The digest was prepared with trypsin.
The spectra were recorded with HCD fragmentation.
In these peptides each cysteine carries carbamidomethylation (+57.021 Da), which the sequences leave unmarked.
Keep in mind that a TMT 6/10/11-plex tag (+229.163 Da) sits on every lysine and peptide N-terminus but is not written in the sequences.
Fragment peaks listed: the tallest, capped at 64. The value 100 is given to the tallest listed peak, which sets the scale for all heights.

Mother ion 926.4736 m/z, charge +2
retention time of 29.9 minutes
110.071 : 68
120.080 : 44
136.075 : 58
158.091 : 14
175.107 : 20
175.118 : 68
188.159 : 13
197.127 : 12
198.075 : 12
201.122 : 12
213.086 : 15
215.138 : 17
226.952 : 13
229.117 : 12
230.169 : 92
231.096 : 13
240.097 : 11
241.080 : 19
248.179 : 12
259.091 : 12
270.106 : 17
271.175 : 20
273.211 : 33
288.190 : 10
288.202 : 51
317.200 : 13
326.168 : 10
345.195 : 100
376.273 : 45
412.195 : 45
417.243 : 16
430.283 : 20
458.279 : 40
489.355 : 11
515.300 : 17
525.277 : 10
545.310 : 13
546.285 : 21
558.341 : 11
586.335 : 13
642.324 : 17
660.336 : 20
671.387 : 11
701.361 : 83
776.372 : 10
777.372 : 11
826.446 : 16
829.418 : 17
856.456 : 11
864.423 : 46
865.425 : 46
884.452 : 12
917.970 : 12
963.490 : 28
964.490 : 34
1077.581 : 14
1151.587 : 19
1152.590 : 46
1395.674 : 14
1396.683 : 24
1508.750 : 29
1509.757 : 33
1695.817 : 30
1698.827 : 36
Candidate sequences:
1. DLGADYVLTEEELR - firm
Modified residues: only the fixed ones
Elemental formula: C78[13C]4H131N18[15N]O29
Calculated monoisotopic mass: 1850.9465 Da
Precursor mass error: -7.5 ppm
Cleavages seen: 12 of 13
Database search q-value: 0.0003
Observed mass: 1850.933 Da
Residues whose order the peaks leave open: T9-E10
Identified fragments: 345.195 (b_1) | 230.169 (tag ion) | 701.361 (b_5) | 175.118 (y_1) | 136.075 (imm. Y) | 288.202 (y_2) | 865.425 (b_6 isotope) | 864.423 (b_6) | 458.279 (b_2) | 964.490 (b_7 isotope) | 963.490 (b_7) | 546.285 (y_4) | 271.175 (y_2-NH3) | 430.283 (a_2) | 241.080 (internal EE-H2O) | 1151.587 (y_9) | 515.300 (b_3) | 215.138 (internal LT) | 417.243 (y_3) | 213.086 (internal TE-H2O) | 158.091 (y_1-NH3) | 231.096 (internal TE) | 586.335 (b_4) | 317.200 (a_1) | 259.091 (internal EE) | 197.127 (internal LT-H2O) | 917.970 (prec-NH3^2+) | 558.341 (a_4) | 776.372 (y_6)